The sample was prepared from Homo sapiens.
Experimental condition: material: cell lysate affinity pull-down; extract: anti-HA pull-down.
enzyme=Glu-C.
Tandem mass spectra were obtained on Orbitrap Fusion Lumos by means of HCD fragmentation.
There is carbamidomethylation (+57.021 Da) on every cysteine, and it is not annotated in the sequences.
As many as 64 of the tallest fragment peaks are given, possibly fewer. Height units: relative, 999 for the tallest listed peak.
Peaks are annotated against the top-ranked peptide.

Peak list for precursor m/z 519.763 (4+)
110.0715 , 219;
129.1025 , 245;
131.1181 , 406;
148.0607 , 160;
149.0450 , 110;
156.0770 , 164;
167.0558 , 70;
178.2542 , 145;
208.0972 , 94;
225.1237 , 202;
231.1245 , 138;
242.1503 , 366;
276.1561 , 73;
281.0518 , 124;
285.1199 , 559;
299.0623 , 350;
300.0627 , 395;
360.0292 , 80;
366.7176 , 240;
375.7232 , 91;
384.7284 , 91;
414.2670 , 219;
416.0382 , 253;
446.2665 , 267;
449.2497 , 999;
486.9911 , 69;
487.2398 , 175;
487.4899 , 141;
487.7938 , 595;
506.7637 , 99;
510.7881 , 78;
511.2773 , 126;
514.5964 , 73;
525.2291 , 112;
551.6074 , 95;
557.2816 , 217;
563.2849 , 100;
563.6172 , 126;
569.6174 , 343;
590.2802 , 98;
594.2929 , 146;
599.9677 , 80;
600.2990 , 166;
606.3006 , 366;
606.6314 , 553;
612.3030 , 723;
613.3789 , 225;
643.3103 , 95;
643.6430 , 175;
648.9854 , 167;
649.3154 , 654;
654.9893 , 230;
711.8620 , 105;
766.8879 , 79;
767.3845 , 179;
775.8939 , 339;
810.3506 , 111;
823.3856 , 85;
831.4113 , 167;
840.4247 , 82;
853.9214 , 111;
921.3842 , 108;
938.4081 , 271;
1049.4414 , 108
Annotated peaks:
  148.06 y1
  285.12 y2
  449.25 y7^2
  506.76 y8^2
  853.92 y15^2
  569.62 y15^3
  612.30 y16^3
  654.99 y17^3
  242.15 b2
  590.28 b11^2
  767.38 y6-NH3
  225.12 b2-NH3
  110.07 imm(H)
Top candidate: LQQTAGRHGDDLRNTKHE
How sure: 90%
Modifications: none; Intensity explained: 31%; Backbone bonds with an ion: 7 of 17; Source protein: Keratin, type II cytoskeletal 5 (KRT5, P13647); Measured neutral mass: 2075.023 Da